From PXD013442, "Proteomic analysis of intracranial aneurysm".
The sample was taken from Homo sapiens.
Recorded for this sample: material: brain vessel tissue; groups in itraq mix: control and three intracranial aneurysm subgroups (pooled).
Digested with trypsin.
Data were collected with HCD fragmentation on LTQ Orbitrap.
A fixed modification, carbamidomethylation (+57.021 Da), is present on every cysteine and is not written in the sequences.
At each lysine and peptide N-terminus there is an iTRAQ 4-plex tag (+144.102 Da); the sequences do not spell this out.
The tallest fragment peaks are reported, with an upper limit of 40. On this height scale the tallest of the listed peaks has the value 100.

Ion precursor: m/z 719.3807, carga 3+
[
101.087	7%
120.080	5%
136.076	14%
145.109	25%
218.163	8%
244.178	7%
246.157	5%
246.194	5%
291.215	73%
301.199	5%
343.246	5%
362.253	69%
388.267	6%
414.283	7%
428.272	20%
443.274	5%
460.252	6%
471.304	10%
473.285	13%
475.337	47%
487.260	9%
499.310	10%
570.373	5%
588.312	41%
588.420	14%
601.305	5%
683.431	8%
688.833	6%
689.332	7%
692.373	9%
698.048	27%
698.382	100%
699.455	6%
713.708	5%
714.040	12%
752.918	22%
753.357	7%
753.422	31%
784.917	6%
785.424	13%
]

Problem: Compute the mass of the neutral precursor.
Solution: M = (m/z − 1.00728) × 3 = 2155.120 Da.

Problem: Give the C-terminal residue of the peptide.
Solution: Lysine (K).

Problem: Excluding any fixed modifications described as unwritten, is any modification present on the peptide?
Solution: Yes. To be listed: oxidation on M5.

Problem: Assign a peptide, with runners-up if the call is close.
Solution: TLNDM(ox)RQEYEQLIAK, probability 0.99

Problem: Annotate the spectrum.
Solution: y1 (291.215); y2 (362.253); y3 (475.337); b4 (588.312); y11-CH4SO²⁺+i (753.422); p-CH4SO³⁺ (698.048); intact tag (145.109); y11-CH4SO²⁺ (752.918); y4 (588.420); immonium Y (136.076); b3 (473.285); p-NH3³⁺+i (714.040); a1 (218.163); y5-NH3 (699.455); y11²⁺ (784.917); p-NH3³⁺ (713.708); b1 (246.157)

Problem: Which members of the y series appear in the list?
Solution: y1, y2, y3, y4 and y11.